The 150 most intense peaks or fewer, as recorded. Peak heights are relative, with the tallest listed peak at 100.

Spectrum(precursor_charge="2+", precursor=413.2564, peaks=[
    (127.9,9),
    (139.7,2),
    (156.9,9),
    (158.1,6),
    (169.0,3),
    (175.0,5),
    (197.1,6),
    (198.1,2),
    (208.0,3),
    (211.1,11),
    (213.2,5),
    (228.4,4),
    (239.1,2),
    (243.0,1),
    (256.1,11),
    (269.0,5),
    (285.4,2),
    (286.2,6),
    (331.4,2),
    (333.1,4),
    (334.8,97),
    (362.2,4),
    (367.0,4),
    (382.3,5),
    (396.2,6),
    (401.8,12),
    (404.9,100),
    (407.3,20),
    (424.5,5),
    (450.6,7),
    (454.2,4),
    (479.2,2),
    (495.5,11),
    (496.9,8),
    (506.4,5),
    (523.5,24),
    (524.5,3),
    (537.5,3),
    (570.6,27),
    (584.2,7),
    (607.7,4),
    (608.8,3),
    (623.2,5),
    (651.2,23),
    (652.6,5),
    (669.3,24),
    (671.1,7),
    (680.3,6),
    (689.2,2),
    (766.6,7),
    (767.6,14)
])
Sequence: RVPAVQR (probable, 85%)
Formula: C35H64N14O9 | Mass error: +0.2 ppm | Intensity explained: 36% | Backbone bonds with an ion: 3 of 6 | Organism: Homo sapiens | Neutral mass: 824.498 Da | Order not shown by the fragments: P3-Q6
Matched peaks: 156.9 (y1-H2O); 175.0 (y1); 239.1 (b2-NH3); 256.1 (b2); 334.8 (y6++ or b3-H2O); 396.2 (a4); 407.3 (b4-NH3); 506.4 (b5-NH3); 651.2 (b6); 669.3 (y6)

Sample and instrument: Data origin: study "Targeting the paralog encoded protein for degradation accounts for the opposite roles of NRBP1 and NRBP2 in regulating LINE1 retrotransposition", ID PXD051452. The sample is from Homo sapiens. Experimental condition: strain: MCF-7; material: cells; extract: immunoprecipitate, in-gel trypsin digest. Proteins were subjected to digestion with trypsin. Fragments were measured at unit resolution, so match them within 0.5 m/z.